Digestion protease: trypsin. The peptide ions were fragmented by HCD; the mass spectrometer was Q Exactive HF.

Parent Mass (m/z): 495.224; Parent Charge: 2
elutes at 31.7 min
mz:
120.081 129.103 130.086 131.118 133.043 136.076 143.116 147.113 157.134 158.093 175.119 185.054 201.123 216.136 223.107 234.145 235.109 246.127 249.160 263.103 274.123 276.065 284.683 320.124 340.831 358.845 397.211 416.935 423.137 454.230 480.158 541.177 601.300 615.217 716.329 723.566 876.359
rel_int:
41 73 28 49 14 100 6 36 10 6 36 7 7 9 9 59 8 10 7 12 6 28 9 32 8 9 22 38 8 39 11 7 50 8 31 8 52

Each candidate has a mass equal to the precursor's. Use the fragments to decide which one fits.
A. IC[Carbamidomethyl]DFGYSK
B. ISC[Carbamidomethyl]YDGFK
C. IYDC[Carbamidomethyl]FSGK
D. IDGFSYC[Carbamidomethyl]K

IC[Carbamidomethyl]DFGYSK, option A.

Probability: 0.99
Peaks accounted for:
mz,ion
147.113,y1
234.145,y2
397.211,y3
454.230,y4
601.300,y5
716.329,y6
876.359,y7
274.123,b2
129.103,y1-H2O
130.086,y1-NH3
216.136,y2-H2O
246.127,a2
235.109,int DF-CO
263.103,int DF
276.065,int C[Carbamidomethyl]D
320.124,int DFG
423.137,int C[Carbamidomethyl]DF
480.158,int C[Carbamidomethyl]DFG
120.081,immonium F
133.043,immonium C(cam)
136.076,immonium Y